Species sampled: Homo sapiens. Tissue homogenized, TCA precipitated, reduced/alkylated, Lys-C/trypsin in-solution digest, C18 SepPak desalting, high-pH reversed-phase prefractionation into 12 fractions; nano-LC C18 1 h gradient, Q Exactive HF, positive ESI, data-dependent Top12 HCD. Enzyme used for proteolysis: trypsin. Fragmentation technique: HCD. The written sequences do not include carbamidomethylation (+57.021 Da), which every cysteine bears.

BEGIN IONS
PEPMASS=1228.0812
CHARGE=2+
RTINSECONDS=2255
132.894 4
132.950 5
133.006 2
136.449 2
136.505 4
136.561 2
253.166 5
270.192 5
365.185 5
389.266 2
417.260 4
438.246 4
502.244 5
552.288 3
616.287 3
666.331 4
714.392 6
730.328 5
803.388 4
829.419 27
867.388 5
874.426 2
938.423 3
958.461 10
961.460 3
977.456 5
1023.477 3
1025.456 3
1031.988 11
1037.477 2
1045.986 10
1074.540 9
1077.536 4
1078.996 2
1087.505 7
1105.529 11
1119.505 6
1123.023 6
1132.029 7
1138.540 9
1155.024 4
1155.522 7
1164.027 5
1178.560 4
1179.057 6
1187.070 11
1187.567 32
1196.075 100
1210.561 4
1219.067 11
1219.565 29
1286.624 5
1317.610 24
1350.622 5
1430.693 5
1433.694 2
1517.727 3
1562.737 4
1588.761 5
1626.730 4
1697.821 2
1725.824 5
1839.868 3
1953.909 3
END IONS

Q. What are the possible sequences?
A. LRFPAEDEFPDLSAHNNHM[+15.9949]AK (prob. 99%)

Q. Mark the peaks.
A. 365.185 = y3 | 502.244 = y4 | 616.287 = y5 | 730.328 = y6 | 867.388 = y7 | 938.423 = y8 | 1025.456 = y9 | 1138.540 = y10 | 1350.622 = y12 | 1626.730 = y14 | 270.192 = b2 | 417.260 = b3 | 714.392 = b6 | 829.419 = b7 | 958.461 = b8 | 1105.529 = b9 | 1317.610 = b11 | 1430.693 = b12 | 1517.727 = b13 | 1588.761 = b14 | 1725.824 = b15 | 1839.868 = b16 | 1953.909 = b17 | 977.456 = b17^2 | 1045.986 = b18^2 | 1119.505 = b19^2 | 1155.024 = b20^2 | 438.246 = y4-64 | 552.288 = y5-64 | 666.331 = y6-64 | 803.388 = y7-64 | 874.426 = y8-64 | 961.460 = y9-64 | 1074.540 = y10-64 | 1286.624 = y12-64 | 1433.694 = y13-64 | 1562.737 = y14-64 | 253.166 = b2-17 | 1037.477 = b18-17^2 | 389.266 = a3 | 1077.536 = a9 | 1697.821 = a15 | 1196.075 = precursor-64^2 | 1219.067 = precursor-18^2 | 1219.565 = precursor-17^2 | 1155.522 = b20^2 isotope